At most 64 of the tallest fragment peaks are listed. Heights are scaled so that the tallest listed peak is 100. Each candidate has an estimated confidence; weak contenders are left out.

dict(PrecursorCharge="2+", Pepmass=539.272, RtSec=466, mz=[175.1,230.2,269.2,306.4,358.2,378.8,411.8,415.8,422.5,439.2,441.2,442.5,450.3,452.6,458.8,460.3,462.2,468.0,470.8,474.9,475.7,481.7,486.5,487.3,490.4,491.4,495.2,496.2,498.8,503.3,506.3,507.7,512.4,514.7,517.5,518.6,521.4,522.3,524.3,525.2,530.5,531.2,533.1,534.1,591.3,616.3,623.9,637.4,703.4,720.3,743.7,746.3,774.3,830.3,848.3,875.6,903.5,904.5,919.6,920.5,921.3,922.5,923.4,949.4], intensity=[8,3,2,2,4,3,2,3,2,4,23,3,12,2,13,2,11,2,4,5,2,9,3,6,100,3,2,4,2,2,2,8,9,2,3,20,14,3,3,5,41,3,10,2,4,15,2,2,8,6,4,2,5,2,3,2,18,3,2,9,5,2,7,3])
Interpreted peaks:
y1 +R 175.1
y4 +SAE 462.2
y5 +E 591.3
y6 +E 720.3
b2 +[TMT6plex]-QE 487.3
b3 +E 616.3
b4 +S 703.4
b6 +AE 903.5
precursor-H2O++ 530.5
b6 iso1 904.5
Interpretation: [TMT6plex]-QEESAER (confidence 0.98)
Modified residues: a TMT 6/10/11-plex tag on the N-terminus
Theoretical neutral mass: 1076.5301 Da
Matched intensity: 26%
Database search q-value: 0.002
Organism: Homo sapiens

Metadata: Species sampled: Homo sapiens. Conditions of this sample: fraction: 2. The peptides come from proteins digested with trypsin. Spectra were recorded on Orbitrap Fusion Lumos using CID fragmentation. Expect fragment mass errors of up to 0.5 m/z.